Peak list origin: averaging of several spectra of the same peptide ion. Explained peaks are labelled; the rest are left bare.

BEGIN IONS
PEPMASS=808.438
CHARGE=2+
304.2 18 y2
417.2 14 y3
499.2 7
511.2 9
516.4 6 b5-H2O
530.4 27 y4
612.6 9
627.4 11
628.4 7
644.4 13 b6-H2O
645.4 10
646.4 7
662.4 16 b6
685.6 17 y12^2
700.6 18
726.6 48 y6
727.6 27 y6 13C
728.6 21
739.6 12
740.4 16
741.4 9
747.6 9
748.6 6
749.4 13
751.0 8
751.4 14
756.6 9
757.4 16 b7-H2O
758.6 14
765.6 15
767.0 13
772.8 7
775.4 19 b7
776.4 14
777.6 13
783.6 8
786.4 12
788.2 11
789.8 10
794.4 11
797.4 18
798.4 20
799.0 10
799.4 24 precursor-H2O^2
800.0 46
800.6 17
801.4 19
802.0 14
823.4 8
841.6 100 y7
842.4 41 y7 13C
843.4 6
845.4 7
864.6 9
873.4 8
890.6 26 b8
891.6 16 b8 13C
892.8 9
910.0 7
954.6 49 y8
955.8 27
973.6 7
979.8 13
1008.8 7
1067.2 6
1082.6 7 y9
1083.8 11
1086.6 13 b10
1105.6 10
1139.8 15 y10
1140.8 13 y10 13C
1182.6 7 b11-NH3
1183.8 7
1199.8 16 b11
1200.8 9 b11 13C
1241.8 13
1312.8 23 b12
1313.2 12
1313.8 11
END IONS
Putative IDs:
1. VFETGQIDPVLIER (near certain, 99%)
Calculated mass: 1614.8617 Da; Matched intensity: 47%; Bonds covered: 9 of 13; Residues the ladder does not order: V1-F2, E3-T4, P9-V10, E13-R14

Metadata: Taxon: Danio rerio. Dissociation method: CID. Expect fragment mass errors of up to 0.5 m/z.